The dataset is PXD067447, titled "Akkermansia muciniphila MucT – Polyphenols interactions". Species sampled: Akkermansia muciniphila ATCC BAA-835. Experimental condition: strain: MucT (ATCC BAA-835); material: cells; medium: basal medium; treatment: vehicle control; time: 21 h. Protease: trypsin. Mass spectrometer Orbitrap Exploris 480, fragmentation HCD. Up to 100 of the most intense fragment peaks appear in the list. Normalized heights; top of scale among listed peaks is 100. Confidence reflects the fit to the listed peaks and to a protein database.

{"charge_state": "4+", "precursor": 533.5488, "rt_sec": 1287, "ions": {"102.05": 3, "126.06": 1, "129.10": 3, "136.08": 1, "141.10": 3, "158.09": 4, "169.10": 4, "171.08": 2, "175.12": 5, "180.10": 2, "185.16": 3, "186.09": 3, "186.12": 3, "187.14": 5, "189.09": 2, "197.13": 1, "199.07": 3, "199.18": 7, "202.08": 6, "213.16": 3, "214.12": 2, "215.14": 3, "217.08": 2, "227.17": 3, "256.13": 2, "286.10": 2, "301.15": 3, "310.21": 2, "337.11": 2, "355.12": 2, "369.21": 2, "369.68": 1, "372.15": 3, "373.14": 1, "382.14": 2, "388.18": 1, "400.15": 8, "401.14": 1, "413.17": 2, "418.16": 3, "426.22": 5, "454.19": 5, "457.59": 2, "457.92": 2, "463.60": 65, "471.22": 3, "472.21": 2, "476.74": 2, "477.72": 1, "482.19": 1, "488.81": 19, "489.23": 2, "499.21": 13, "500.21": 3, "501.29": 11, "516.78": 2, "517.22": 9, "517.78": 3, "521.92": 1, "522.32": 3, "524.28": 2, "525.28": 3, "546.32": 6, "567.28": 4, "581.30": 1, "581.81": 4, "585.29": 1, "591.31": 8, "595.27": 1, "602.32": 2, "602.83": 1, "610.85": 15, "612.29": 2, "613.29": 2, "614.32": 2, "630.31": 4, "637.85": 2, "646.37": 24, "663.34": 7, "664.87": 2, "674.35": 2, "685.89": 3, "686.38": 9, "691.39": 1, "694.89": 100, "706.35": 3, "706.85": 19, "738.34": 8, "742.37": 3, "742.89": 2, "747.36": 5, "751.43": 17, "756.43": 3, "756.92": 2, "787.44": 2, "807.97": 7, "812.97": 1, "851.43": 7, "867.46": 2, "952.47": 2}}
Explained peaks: y1 +R at 175.12, y8++ at 488.81, y9++ +D at 546.32, y10++ +E at 610.85, y11++ +A at 646.37, y12++ +P at 694.89, y12+++ at 463.60, y13++ +L at 751.43, y13+++ at 501.29, y14++ +I at 807.97, b2 +ES at 217.08, b4 +SN at 418.16, b6 +VI at 630.31, y1-NH3 at 158.09, y11-NH3++ at 637.85, y12-H2O++ at 685.89, y12-NH3++ at 686.38, b2-H2O at 199.07, b3-H2O at 286.10, b4-H2O at 400.15, b5-H2O at 499.21, b6-H2O at 612.29, b6-NH3 at 613.29, a1 at 102.05, a2 at 189.09, PA-CO internal at 141.10, PA internal at 169.10, VI-CO internal at 185.16, GK internal at 186.12, IL-CO internal at 199.18, SN internal at 202.08, VI internal at 213.16, NV internal at 214.12, IL internal at 227.17, SNV internal at 301.15, SSNV internal at 388.18, PAED internal at 413.17
Sequence: ESSNVILPAEDGKLRPHLR, probability 99%
Mods: none
Theoretical neutral mass: 2130.1546 Da
Error: +5.4 ppm
Share of listed intensity explained: 66%
Cleavages seen: 10 of 18
Measured neutral mass: 2130.166 Da
Order taken from the database: E1-S2, S3-N4, G12-L18